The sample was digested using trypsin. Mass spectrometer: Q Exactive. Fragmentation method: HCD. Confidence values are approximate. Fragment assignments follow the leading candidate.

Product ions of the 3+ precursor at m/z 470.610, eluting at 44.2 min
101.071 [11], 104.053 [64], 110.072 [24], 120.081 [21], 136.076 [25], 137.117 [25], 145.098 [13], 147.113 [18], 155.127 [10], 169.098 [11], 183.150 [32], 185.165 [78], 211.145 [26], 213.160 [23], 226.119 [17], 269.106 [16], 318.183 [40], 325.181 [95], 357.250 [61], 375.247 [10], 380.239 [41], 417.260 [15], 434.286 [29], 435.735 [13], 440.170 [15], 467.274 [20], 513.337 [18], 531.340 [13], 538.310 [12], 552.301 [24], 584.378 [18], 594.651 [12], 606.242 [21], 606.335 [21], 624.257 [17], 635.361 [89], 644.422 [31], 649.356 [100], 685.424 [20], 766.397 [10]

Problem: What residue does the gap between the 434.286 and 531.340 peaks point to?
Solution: Gap: 97.054 | Match: proline (P) | Residue mass: 97.053

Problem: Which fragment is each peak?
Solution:
155.127  y1
380.239  y3
467.274  y4
538.310  y5
635.361  y6
318.183  y6²⁺
766.397  y7
434.286  b4
531.340  b5
644.422  b6
137.117  y1-H2O
417.260  b4-NH3
101.071  imm(Q)
104.053  imm(M)

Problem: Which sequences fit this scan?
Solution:
1) SK(+8)PIPIMPASPQK(+8), almost certain

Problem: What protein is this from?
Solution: Dynamin-1-like protein (DNM1L, O00429), residues 607 to 619.